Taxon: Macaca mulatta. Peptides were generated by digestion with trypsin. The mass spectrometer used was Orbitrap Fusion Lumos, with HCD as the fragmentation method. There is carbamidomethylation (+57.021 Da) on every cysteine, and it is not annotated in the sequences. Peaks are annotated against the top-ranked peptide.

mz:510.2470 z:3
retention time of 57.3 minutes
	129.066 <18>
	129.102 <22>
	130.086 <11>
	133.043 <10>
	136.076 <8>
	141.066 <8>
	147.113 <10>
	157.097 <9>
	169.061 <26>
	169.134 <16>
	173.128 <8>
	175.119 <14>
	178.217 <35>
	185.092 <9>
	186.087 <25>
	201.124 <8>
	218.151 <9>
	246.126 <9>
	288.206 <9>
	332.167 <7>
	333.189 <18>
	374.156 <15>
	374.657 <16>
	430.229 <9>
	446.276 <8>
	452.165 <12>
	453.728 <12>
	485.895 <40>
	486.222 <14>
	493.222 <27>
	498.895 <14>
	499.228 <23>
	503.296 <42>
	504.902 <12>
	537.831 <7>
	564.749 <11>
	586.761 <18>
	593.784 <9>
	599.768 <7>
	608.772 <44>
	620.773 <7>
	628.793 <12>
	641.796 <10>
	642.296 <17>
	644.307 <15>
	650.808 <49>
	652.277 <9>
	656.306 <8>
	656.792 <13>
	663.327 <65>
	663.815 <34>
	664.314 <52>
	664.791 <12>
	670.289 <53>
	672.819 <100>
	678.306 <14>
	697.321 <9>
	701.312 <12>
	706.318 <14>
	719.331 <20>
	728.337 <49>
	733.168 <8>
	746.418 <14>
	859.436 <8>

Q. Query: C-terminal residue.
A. Arginine, i.e. R.

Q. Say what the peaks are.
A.
175.119	y1 +R
333.189	y3 +SA
446.276	y4 +L
503.296	y5 +G
663.327	y6 +C
332.167	y6^2
430.229	y8^2 +PV
672.819	y12^2
185.092	b2 +SP
670.289	b6
663.815	y12-H2O^2
664.314	y12-NH3^2
652.277	b6-H2O
157.097	a2
642.296	a6
133.043	imm C(cam)

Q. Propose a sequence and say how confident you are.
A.
1. SPPVCEPVCGLSAR 99%

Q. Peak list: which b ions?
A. b2 and b6.

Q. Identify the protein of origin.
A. Mannan-binding lectin serine protease 2 (MASP2, F6SW75), residues 426 to 439 (shared; other genes: 1).